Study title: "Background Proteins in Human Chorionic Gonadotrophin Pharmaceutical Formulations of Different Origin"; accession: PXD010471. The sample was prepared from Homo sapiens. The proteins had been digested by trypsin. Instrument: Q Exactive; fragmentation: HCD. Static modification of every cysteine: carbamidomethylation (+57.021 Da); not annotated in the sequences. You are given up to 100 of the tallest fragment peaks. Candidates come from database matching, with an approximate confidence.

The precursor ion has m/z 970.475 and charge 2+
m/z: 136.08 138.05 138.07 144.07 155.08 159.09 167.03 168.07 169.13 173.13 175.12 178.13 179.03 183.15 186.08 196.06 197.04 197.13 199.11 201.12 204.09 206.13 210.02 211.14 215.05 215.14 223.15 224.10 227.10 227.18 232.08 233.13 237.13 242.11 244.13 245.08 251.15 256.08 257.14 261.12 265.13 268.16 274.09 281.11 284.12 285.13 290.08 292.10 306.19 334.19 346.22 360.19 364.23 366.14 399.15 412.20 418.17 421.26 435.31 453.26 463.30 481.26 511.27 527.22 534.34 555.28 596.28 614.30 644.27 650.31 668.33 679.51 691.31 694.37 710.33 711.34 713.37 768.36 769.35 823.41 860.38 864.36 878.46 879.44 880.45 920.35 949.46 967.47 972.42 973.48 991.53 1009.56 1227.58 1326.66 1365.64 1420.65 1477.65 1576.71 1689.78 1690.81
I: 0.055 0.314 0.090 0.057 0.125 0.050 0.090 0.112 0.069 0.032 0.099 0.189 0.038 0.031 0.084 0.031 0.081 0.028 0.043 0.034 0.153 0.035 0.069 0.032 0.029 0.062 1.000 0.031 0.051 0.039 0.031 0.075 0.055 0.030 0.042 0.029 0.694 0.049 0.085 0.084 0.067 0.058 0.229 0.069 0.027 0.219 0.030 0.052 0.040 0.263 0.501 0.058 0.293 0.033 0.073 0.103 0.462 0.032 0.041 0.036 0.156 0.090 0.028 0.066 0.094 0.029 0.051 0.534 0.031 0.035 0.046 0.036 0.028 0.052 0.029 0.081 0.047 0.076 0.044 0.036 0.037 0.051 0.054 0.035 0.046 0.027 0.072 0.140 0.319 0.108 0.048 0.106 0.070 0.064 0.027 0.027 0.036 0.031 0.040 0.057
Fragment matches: 281.11 -> y(2) +FD; 418.17 -> y(3) +H; 614.30 -> y(5) +PV; 713.37 -> y(6) +V; 973.48 -> y(8) +PY; 1477.65 -> y(13); 1576.71 -> y(14) +V; 1689.78 -> y(15) +I; 251.15 -> b(2) +HI; 364.23 -> b(3) +I; 463.30 -> b(4) +V; 534.34 -> b(5) +A; 694.37 -> b(6) +C; 823.41 -> b(7) +E; 880.45 -> b(8) +G; 967.47 -> b(9) +S; 1227.58 -> b(11) +PY; 1326.66 -> b(12) +V; 596.28 -> y(5)-18; 346.22 -> b(3)-18; 949.46 -> b(9)-18; 223.15 -> a(2); 435.31 -> a(4); 169.13 -> internal-VP-28; 197.13 -> internal-VP; 224.10 -> internal-GSP-18; 227.18 -> internal-II; 232.08 -> internal-AC; 233.13 -> internal-PY-28; 237.13 -> internal-VH; 242.11 -> internal-GSP; 257.14 -> internal-HF-28; 261.12 -> internal-PY; 285.13 -> internal-HF; 290.08 -> internal-CE; 334.19 -> internal-PVH; 360.19 -> internal-PYV; 481.26 -> internal-PVHF; 136.08 -> immonium Y
Match: HIIVACEGSPYVPVHFD (prob. 99%)
PTMs: only the fixed ones
Calculated monoisotopic mass: 1938.9298 Da
Intensity explained: 59%
Backbone bonds with an ion: 12 of 16
Taxon: Homo sapiens
Specificity: one end was not made by the enzyme
Order not shown by the fragments: H1-I2, P10-Y11, P13-V14, F16-D17